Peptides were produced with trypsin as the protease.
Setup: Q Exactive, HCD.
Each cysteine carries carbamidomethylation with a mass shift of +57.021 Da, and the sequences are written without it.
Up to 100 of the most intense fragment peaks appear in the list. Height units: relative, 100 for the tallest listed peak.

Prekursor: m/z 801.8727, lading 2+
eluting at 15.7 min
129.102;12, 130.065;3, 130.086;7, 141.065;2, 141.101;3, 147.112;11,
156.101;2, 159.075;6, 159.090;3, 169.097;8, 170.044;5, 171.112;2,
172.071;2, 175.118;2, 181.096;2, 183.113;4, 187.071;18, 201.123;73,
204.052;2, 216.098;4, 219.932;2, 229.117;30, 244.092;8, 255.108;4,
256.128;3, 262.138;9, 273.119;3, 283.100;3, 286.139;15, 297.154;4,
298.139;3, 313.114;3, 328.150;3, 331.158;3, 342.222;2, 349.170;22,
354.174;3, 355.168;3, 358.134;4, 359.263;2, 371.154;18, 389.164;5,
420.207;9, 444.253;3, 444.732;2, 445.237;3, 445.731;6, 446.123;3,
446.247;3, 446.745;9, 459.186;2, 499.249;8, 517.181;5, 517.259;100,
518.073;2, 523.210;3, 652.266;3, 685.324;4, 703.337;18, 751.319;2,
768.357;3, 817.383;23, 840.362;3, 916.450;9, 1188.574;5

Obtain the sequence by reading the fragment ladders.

A neutral mass of 1601.731 Da follows from the precursor at m/z 801.8727 with charge 2+.

In the y series, reading runs from the C-terminus and begins at water plus a proton (19.018):
y1 147.112: +128.094 = K
y2 262.138: +115.026 = D
y3 349.170: +87.032 = S
y4 420.207: +71.037 = A
y5 517.259: +97.052 = P
y6 703.337: +186.078 = W
y7 817.383: +114.046 = N
y8 916.450: +99.067 = V
Delta (MH+ - last y): 686.29 = a stretch of undetermined residues

b series, reading in from the N-terminus, initial value a proton (1.007):
b2 229.117: +228.110 = possibly D + L/I, or E + V, or M + P
b3 286.139: +57.022 = G

Across the two ladders, b 286.139 to the complement of y 916.450: 401.16 = a stretch of undetermined residues

From these steps alone: [228.110 Da]G[401.16 Da]VNWPASDK.

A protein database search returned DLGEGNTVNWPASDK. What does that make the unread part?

DL accounts for the 228.110 gap (calc. 228.111).
EGNT accounts for the 401.16 gap (calc. 401.155).
Peptide mass: 1601.732 Da (calculated).

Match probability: 0.99
Ion assignments: 147.112: y_1, 262.138: y_2, 349.170: y_3, 420.207: y_4, 517.259: y_5, 703.337: y_6, 817.383: y_7, 916.450: y_8, 229.117: b_2, 286.139: b_3, 129.102: y_1-H2O, 130.086: y_1-NH3, 331.158: y_3-H2O, 499.249: y_5-H2O, 685.324: y_6-H2O, 201.123: a_2, 141.065: internal-AS-H2O, 141.101: internal-PA-CO, 159.075: internal-AS, 169.097: internal-PA, 171.112: internal-LG, 172.071: internal-GN, 187.071: internal-GE, 216.098: internal-NT, 244.092: internal-GEG, 255.108: internal-GNT-H2O, 256.128: internal-PAS, 273.119: internal-GNT, 358.134: internal-GEGN, 371.154: internal-PASD, 159.090: imm W